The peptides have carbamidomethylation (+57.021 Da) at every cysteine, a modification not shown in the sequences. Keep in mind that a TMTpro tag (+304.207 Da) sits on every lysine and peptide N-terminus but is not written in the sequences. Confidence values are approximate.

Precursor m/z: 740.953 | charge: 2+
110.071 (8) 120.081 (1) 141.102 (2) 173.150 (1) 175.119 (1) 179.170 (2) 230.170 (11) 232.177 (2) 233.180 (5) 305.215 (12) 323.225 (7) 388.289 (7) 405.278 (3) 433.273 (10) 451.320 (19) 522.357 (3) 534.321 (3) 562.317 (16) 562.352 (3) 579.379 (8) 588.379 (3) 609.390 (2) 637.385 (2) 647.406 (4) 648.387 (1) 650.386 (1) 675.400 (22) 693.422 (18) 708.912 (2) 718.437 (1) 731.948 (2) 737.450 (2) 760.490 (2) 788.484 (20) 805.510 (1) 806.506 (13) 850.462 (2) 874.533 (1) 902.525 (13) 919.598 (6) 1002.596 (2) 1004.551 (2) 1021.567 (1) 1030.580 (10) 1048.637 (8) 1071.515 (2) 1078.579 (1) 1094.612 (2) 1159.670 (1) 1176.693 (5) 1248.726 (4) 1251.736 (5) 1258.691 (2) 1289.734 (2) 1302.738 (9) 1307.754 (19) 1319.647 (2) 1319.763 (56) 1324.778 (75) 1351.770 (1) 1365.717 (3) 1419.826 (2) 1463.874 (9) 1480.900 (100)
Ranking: {"QELLNQK": 0.99}
Elemental formula: C53[13C]14H115N13[15N]4O19; Theoretical neutral mass: 1479.8906 Da; Intensity explained: 52%; Cleavages seen: 6 of 6; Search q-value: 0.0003; Neutral mass: 1479.891 Da; Order not fixed by the main ion series: none
Peak assignments:
305.22 intact tag
405.28 a1
433.27 b1
451.32 y1
534.32 a2
562.32 b2
562.35 y2-NH3
579.38 y2
647.41 a3
675.40 b3
693.42 y3
731.95 precursor-H2O++
760.49 a4
788.48 b4
806.51 y4
874.53 a5
902.53 b5
919.60 y5
1002.60 a6
1030.58 b6
1048.64 y6
1480.90 precursor

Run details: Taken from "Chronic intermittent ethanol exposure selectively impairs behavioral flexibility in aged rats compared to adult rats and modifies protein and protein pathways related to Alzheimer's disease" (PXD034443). The analysed material came from Rattus norvegicus. Recorded for this sample: material: hippocampus; time: young adult (8 weeks old at start); tmt mix: ethanol gavage and water gavage rats; fraction: 5. The protein sample was treated with trypsin for digestion. Acquisition was done on Q Exactive HF.